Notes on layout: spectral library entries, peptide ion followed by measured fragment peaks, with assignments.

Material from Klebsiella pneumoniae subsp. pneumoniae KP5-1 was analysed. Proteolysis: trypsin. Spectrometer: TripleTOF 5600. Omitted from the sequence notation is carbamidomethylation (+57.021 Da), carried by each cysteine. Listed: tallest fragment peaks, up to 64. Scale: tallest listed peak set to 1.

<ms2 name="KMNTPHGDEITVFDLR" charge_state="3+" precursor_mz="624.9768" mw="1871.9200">
<mz>187.121 257.158 272.123 286.140 288.205 355.719 396.160 511.245 513.321 530.189 548.297 555.224 565.325 572.808 602.758 603.243 649.380 679.814 700.338 736.418 742.381 750.397 791.918 793.373 794.530 807.416 830.457 863.466 869.388 872.904 877.440 963.541 974.549 1010.437 1011.377 1099.594 1107.538 1113.542 1139.865 1141.597 1164.587 1188.702 1323.591</mz>
<intensity>0.304 0.302 0.201 0.201 0.699 0.201 0.201 0.201 0.201 0.228 0.201 0.302 0.201 0.201 0.331 0.500 0.699 0.331 0.430 0.400 0.530 1.000 0.340 0.400 0.329 0.304 0.430 0.530 0.201 0.201 0.201 0.782 0.228 0.201 0.238 0.203 0.201 0.503 0.203 0.201 0.329 0.329 0.339</intensity>
<assignment>"" "" "" "" "y2" "" "" "" "" "" "" "" "" "" "" "" "y5" "" "" "" "" "y6" "" "b14(2+)" "" "y14(2+)" "" "y7" "" "y15(2+)" "" "" "y8-H2O" "b9" "" "" "y9" "" "" "" "y10" "" "b12"</assignment>
</ms2>
Conf.: confident, 99%

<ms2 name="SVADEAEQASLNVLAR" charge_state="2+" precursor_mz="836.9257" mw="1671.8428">
<mz>185.152 246.160 316.120 373.158 448.223 458.275 470.228 484.198 499.215 514.266 516.191 527.250 529.205 530.236 555.233 561.313 562.264 572.342 586.267 597.296 600.279 602.250 622.304 683.312 697.274 699.338 702.362 730.395 735.375 743.881 772.465 813.396 831.455 843.484 859.466 860.450 901.392 959.537 960.530 971.560 988.456 1013.503 1030.556 1083.513 1100.606 1119.665 1171.617 1186.671 1193.668 1273.657 1300.714 1384.835 1387.636 1397.608 1410.531 1415.743 1459.736 1460.735 1486.756 1545.999 1653.861 1671.885 2531.139</mz>
<intensity>0.047 0.078 0.091 0.065 0.039 0.026 0.026 0.052 0.055 0.029 0.039 0.039 0.026 0.026 0.026 0.065 0.015 0.158 0.052 0.081 0.039 0.065 0.042 0.052 0.042 0.042 0.039 0.108 0.103 0.089 0.183 0.068 0.055 0.161 0.065 0.091 0.078 0.052 0.074 0.173 0.052 0.094 0.055 0.065 0.144 0.026 0.185 0.039 0.076 0.078 0.065 0.039 0.026 0.026 0.029 0.039 0.026 0.065 0.039 0.055 0.189 1.000 0.070</intensity>
<assignment>"" "y2" "internal ADE" "b4" "" "" "" "b5-H2O" "" "" "" "" "" "" "b6-H2O" "" "" "y5" "" "" "" "" "" "" "" "y13-H2O(2+)" "" "" "y14-NH3(2+)" "y14(2+)" "y7" "" "" "y8" "" "" "b9" "" "" "y9" "b10" "" "" "b11-H2O" "y10" "" "y11" "" "" "" "y12" "" "" "" "" "y13" "" "" "y14" "" "" "" ""</assignment>
</ms2>
Conf.: confident, 99%